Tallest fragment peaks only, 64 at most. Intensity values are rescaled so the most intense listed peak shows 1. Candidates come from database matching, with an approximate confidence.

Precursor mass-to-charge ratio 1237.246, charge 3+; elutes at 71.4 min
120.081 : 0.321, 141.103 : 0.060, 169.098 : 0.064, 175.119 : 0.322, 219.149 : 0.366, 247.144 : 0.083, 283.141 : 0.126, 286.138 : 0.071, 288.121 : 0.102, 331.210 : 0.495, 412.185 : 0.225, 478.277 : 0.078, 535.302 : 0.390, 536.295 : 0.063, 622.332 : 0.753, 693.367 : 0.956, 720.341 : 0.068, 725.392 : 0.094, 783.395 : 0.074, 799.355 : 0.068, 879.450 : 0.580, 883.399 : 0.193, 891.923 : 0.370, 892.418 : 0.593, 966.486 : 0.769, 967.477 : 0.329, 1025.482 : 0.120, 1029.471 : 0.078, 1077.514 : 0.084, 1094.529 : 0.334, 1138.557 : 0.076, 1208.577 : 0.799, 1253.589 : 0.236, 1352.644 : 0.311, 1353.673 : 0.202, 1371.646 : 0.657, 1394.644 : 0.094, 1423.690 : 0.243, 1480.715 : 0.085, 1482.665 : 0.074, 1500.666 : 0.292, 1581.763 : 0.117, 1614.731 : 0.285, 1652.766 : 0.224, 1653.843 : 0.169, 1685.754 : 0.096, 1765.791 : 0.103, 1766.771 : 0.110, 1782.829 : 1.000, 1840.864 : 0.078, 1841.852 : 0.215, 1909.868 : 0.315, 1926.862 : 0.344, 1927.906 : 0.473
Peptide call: FVGETPWAHLDVAGTAMGSPANEYNQSWASGFGVR
Posterior probability: 0.99
Competing matches: none in contention
Modifications: none
Share of listed intensity explained: 89%
Cleavages seen: 26 of 34
Protein match: Probable cytosol aminopeptidase (pepA, Q57E51)
Taxon: Brucella abortus
Order not shown by the fragments: F1-V2, G3-H9, G33-V34
Annotated peaks:
120.081 : 0.321 = immonium F, 141.103 : 0.060 = int PA-CO, 169.098 : 0.064 = int PA, 175.119 : 0.322 = y(1), 219.149 : 0.366 = a(2), 247.144 : 0.083 = b(2), 283.141 : 0.126 = int PAN, 286.138 : 0.071 = int VGE, 288.121 : 0.102 = int GET, 331.210 : 0.495 = y(3), 412.185 : 0.225 = int PANE, 478.277 : 0.078 = y(4), 535.302 : 0.390 = y(5), 536.295 : 0.063 = ?, 622.332 : 0.753 = y(6), 693.367 : 0.956 = y(7), 720.341 : 0.068 = ?, 725.392 : 0.094 = ?, 783.395 : 0.074 = ?, 799.355 : 0.068 = y(14)-NH3^2, 879.450 : 0.580 = y(8), 883.399 : 0.193 = y(16)-NH3^2, 891.923 : 0.370 = y(16)^2, 892.418 : 0.593 = b(17)^2, 966.486 : 0.769 = y(9), 967.477 : 0.329 = ?, 1025.482 : 0.120 = b(9), 1029.471 : 0.078 = y(19)^2, 1077.514 : 0.084 = y(10)-NH3, 1094.529 : 0.334 = y(10), 1138.557 : 0.076 = b(10), 1208.577 : 0.799 = y(11), 1253.589 : 0.236 = b(11), 1352.644 : 0.311 = b(12), 1353.673 : 0.202 = ?, 1371.646 : 0.657 = y(12), 1394.644 : 0.094 = ?, 1423.690 : 0.243 = b(13), 1480.715 : 0.085 = b(14), 1482.665 : 0.074 = y(13)-H2O, 1500.666 : 0.292 = y(13), 1581.763 : 0.117 = b(15), 1614.731 : 0.285 = y(14), 1652.766 : 0.224 = ?, 1653.843 : 0.169 = ?, 1685.754 : 0.096 = y(15), 1765.791 : 0.103 = y(16)-NH3, 1766.771 : 0.110 = ?, 1782.829 : 1.000 = y(16), 1840.864 : 0.078 = b(18), 1841.852 : 0.215 = ?, 1909.868 : 0.315 = b(19)-H2O, 1926.862 : 0.344 = y(18), 1927.906 : 0.473 = b(19)

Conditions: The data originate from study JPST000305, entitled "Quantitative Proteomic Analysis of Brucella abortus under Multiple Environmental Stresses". Taxon: Brucella abortus. The proteins underwent trypsin digestion. Measured on Q Exactive.